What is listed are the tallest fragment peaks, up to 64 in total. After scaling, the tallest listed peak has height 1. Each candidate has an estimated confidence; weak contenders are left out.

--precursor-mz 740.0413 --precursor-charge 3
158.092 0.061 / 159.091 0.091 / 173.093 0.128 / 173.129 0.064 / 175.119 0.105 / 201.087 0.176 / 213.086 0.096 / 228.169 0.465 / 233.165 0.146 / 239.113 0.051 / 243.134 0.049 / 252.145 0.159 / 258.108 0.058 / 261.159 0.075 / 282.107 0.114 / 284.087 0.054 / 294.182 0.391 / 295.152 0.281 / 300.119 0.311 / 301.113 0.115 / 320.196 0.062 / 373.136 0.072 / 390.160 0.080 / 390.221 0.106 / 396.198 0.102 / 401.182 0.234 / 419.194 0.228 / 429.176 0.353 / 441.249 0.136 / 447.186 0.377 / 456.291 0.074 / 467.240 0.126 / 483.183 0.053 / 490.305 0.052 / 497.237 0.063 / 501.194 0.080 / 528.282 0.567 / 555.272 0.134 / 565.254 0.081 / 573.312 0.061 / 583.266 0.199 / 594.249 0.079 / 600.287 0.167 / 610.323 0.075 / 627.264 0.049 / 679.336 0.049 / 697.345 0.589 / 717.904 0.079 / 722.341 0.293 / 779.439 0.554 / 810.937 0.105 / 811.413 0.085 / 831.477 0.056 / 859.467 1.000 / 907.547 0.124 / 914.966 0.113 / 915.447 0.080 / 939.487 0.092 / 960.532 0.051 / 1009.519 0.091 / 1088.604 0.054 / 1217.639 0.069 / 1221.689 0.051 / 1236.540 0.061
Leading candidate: AEGDQPGENVSQVKPPEAPLR
Certainty: very strong, 99%
Mods: none
Calculated monoisotopic mass: 2217.1026 Da
Mass error: -0.2 ppm
Source protein: Interferon alpha inducible protein 27 like 2 (F6R3J6)
Taxon: Equus caballus
Precursor neutral mass: 2217.102 Da
Ions assigned:
- 158.09: y1-NH3+
- 173.09: a2+
- 175.12: y1+
- 201.09: b2+
- 258.11: b3+
- 301.11: internal-GDQ
- 373.14: b4+
- 390.22: y7++
- 456.29: y4+
- 483.18: b5-H2O+
- 497.24: internal-PGENV
- 501.19: b5+
- 717.90: y13++
- 779.44: y7+
- 810.94: y15++
- 859.47: y16++
- 907.55: y8+
- 914.97: y17-NH3++
- 1009.52: y19++
- 1221.69: y11+

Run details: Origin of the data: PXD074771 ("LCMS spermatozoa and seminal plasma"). Taxonomy: Equus caballus. Ejaculates separated into seminal plasma and sperm pellet; proteins digested and analysed by Vanquish nanoLC with Orbitrap Exploris 240 in DDA mode; Sequest HT search against horse UniProt proteome, 1% FDR. Recorded for this sample: material: spermatozoa (semen pellet). Peptides were produced with trypsin as the protease. Peptide fragmentation: HCD.